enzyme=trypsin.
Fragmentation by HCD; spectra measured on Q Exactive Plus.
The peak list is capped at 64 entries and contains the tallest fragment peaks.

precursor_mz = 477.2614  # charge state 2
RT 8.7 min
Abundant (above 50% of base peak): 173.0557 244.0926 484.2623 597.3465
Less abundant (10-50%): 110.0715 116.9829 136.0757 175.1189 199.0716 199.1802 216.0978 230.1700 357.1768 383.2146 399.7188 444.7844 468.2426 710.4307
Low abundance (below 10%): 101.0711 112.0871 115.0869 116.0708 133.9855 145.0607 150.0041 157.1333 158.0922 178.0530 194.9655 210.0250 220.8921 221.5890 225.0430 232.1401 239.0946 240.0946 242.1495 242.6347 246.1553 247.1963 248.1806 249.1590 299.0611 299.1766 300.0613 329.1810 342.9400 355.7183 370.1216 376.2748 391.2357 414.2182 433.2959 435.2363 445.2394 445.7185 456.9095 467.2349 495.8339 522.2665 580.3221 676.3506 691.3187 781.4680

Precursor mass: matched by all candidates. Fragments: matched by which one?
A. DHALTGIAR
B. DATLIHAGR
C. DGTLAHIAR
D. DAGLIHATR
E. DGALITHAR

Option E: DGALITHAR. Matched fragment ions of the b and y series: 2 for A, 2 for B, 5 for C, 9 for D and 14 for E.

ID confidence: secure, 99%
Annotation:
* 175.1189 = y1
* 246.1553 = y2
* 383.2146 = y3
* 484.2623 = y4
* 242.6347 = y4(2+)
* 597.3465 = y5
* 299.1766 = y5(2+)
* 710.4307 = y6
* 355.7183 = y6(2+)
* 781.4680 = y7
* 391.2357 = y7(2+)
* 173.0557 = b2
* 244.0926 = b3
* 357.1768 = b4
* 158.0922 = y1-NH3
* 467.2349 = y4-NH3
* 580.3221 = y5-NH3
* 145.0607 = a2
* 216.0978 = a3
* 329.1810 = a4
* 242.1495 = internal GAL
* 110.0715 = immonium H
* 112.0871 = immonium R-NH3